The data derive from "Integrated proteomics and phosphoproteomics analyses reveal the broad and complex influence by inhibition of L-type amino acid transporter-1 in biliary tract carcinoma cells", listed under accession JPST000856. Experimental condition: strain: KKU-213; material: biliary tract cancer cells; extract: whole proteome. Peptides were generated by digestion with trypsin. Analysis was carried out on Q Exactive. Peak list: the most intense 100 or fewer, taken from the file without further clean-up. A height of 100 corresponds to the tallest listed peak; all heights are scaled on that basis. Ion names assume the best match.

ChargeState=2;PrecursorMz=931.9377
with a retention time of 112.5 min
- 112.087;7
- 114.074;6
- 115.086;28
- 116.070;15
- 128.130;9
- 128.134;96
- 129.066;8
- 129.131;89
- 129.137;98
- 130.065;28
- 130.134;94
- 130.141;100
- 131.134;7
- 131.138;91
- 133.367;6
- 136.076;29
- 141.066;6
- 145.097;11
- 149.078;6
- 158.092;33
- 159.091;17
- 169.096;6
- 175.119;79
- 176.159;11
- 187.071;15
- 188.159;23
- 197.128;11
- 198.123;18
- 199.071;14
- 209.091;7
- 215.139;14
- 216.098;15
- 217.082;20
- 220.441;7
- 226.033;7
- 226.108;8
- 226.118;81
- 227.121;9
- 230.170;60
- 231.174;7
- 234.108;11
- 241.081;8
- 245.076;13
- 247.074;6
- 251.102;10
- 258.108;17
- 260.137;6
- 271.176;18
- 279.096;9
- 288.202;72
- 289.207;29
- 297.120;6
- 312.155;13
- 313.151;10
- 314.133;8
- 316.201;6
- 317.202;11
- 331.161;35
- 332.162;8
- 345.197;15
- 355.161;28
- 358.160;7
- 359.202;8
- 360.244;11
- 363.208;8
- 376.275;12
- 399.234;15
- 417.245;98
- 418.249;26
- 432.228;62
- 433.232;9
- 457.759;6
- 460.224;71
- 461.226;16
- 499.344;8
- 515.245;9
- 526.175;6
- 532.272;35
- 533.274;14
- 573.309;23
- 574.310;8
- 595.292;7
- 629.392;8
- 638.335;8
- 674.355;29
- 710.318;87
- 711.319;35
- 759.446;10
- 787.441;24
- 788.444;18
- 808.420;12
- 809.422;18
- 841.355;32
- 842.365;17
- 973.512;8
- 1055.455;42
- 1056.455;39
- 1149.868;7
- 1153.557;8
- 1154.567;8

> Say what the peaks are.
175.119: y1 +R, 288.202: y2 +L, 417.245: y3 +E, 532.272: y4 +N[Deamidated], 808.420: y6 +YL, 1153.557: y9 +MVD, 317.202: b1 +[TMT6plex]-S, 432.228: b2 +D, 595.292: b3 +Y, 710.318: b4 +D, 841.355: b5 +M, 1055.455: b7 +VD, 158.092: y1-17, 271.176: y2-17, 399.234: y3-18, 515.245: y4-17, 217.082: internal-N[Deamidated]E-28, 245.076: internal-N[Deamidated]E, 247.074: internal-DM, 251.102: internal-DY-28, 279.096: internal-DY, 358.160: internal-LN[Deamidated]E, 112.087: immonium R-17, 136.076: immonium Y, 230.170: cleaved tag, 128.130: tag reporter, 128.134: tag reporter, 129.131: tag reporter, 129.137: tag reporter, 130.134: tag reporter, 130.141: tag reporter, 131.134: tag reporter, 131.138: tag reporter, 231.174: cleaved tag iso1, 289.207: y2 iso1, 418.249: y3 iso1, 433.232: b2 iso1, 533.274: y4 iso1, 711.319: b4 iso1, 842.365: b5 iso1, 1056.455: b7 iso1, 1154.567: y9 iso1

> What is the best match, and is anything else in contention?
1. [TMT6plex]-SDYDMVDYLN[Deamidated]ELR, 0.99

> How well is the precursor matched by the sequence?
Theoretical m/z 931.9376; mass error +0.1 ppm.